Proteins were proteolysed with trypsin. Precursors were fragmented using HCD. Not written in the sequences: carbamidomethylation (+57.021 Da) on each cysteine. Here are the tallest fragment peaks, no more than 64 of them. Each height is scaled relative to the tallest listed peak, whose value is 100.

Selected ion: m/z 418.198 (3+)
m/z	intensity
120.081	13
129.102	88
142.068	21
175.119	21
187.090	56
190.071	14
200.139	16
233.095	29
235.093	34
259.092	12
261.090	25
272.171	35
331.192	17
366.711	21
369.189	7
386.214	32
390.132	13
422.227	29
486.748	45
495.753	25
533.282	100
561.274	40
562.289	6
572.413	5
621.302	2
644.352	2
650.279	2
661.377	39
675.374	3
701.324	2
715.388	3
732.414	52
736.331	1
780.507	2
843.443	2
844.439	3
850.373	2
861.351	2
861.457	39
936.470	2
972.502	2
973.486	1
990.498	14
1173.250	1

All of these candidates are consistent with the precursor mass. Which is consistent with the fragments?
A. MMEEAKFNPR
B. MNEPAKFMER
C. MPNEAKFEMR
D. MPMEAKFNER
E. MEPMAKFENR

A

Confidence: 0.99
Matched peaks:
175.119: y1
272.171: y2
386.214: y3
533.282: y4
661.377: y5
331.192: y5(2+)
732.414: y6
366.711: y6(2+)
861.457: y7
990.498: y8
495.753: y8(2+)
561.274: y9(2+)
369.189: y3-17
644.352: y5-17
715.388: y6-17
843.443: y7-18
422.227: y7-18(2+)
486.748: y8-18(2+)
235.093: a2
200.139: int AK
233.095: int ME-28
259.092: int EE
261.090: int ME
390.132: int MEE
120.081: Imm-F